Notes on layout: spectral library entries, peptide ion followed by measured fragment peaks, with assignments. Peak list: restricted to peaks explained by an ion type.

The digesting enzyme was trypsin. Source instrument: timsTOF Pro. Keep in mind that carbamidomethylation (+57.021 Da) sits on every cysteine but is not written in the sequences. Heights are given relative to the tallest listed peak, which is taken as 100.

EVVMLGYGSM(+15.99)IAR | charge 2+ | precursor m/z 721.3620
310.172:3 b3-H2O
328.183:22 b3
441.211:3 b4-H2O
459.223:17 b4
492.244:2 y9²⁺
506.276:2 y4
549.261:3 y10-NH3²⁺
572.307:4 b5
593.305:7 y5
629.332:4 b6
650.325:21 y6
712.361:3 parent-H2O²⁺
749.392:8 y7-CH4SO
806.414:37 y8-CH4SO
813.393:14 y7
849.421:3 b8
852.404:2 y8-H2O
870.410:100 y8
919.496:18 y9-CH4SO
936.447:3 b9
983.490:38 y9
1050.531:10 y10-CH4SO
1114.535:30 y10
1149.607:3 y11-CH4SO
1213.603:10 y11
Certainty: near certain